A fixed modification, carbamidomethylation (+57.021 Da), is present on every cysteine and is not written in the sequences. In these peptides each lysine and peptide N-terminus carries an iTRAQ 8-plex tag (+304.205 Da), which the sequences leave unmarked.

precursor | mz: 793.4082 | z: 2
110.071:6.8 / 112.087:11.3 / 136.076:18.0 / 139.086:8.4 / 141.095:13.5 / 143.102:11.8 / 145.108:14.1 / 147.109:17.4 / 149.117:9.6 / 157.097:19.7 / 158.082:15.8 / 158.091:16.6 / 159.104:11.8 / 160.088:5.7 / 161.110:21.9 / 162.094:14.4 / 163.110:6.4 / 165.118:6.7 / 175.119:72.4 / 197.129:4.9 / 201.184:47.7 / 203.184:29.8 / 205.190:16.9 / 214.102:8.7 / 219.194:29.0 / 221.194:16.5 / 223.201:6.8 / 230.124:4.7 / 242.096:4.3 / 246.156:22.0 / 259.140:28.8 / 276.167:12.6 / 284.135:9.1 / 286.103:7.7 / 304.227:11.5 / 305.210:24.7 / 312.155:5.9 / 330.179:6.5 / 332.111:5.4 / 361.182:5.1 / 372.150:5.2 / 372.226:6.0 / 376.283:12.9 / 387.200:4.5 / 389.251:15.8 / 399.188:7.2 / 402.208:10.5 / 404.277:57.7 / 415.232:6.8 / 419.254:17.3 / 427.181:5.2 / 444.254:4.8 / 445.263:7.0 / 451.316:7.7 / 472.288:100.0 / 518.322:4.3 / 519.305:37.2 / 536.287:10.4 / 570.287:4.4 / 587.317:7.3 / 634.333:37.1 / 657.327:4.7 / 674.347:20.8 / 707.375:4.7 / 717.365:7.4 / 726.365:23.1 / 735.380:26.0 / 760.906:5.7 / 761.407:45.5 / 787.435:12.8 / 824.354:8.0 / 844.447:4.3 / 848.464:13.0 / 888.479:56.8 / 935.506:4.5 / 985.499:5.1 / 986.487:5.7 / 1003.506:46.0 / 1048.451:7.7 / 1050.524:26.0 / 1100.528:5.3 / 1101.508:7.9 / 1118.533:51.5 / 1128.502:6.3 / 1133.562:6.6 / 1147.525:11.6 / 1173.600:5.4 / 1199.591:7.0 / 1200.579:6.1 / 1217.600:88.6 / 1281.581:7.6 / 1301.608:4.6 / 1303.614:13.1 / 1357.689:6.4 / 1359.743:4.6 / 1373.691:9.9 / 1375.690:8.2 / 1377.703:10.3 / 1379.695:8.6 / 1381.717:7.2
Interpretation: VN[Deamidated]DTISDM[Oxidation]LTR, probability 98%
Modified residues: deamidation on N2 and oxidation on M8
Formula: C58[13C]7H112N17[15N]O25S
Error: +2.9 ppm
Share of listed intensity explained: 49%
Backbone bonds with an ion: 10 of 10
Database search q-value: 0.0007
Order taken from the database: none
Annotation: 175.119 is y1 | 276.167 is y2 | 389.251 is y3 | 536.287 is y4 | 404.277 is b1 | 519.305 is b2 | 634.333 is b3 | 735.380 is b4 | 848.464 is b5 | 935.506 is b6 | 1050.524 is b7 | 158.091 is y1-17 | 259.140 is y2-17 | 372.226 is y3-17 | 472.288 is y4-64 | 587.317 is y5-64 | 674.347 is y6-64 | 787.435 is y7-64 | 888.479 is y8-64 | 1003.506 is y9-64 | 1118.533 is y10-64 | 717.365 is b4-18 | 1133.562 is b8-64 | 376.283 is a1 | 761.407 is precursor-64^2 | 332.111 is internal N[Deamidated]DT | 112.087 is Imm-R-17 | 305.210 is whole tag

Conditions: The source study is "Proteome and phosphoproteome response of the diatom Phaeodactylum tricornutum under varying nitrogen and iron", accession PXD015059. Derived from Phaeodactylum tricornutum. Recorded for this sample: material: cells. Peptides were generated by digestion with trypsin. Data were collected on LTQ Orbitrap Velos.